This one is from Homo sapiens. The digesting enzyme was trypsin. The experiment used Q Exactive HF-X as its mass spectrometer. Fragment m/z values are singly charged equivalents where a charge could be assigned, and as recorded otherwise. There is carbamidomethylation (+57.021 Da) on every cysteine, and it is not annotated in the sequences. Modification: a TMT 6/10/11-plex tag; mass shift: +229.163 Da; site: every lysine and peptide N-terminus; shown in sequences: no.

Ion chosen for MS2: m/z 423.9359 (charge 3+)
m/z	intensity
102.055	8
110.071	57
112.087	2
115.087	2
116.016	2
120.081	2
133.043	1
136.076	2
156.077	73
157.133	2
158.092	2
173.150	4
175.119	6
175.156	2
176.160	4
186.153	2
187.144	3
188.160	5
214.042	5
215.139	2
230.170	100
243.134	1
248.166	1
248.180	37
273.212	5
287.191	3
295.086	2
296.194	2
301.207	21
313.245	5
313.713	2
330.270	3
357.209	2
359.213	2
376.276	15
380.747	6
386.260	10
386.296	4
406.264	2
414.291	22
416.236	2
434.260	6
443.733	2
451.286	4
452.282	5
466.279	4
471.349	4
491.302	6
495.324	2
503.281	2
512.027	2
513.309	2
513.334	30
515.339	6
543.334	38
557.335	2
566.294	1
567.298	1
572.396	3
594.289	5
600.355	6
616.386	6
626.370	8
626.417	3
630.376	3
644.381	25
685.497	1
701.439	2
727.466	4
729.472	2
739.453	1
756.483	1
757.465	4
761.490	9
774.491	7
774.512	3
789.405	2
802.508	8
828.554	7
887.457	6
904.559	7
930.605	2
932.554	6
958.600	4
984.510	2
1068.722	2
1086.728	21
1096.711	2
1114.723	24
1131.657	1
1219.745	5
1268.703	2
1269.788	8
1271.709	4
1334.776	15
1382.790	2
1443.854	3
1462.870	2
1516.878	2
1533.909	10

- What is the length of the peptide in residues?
  It has 7 residues.

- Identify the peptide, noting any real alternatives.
  ALETLKH
Conf.: very high, 98%

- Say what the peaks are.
  y1 156.077
y2 513.334
y3 626.417
y3^2 313.713
y4 727.466
b1 301.207
b2 414.291
b3 543.334
b4 644.381
b5 757.465
b6 1114.723
y2-H2O 495.324
b4-H2O 626.370
b5-H2O 739.453
b6-H2O 1096.711
a1 273.212
a2 386.296
a3 515.339
a4 616.386
a5 729.472
a6 1086.728
precursor 1269.788
TL-CO internal 187.144
TL internal 215.139
LE internal 243.134
LK internal 471.349
TLK internal 572.396
ETLK internal 701.439
Imm-E 102.055
Imm-H 110.071
tag ion 230.170

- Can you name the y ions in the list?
  y1, y2, y3 and y4.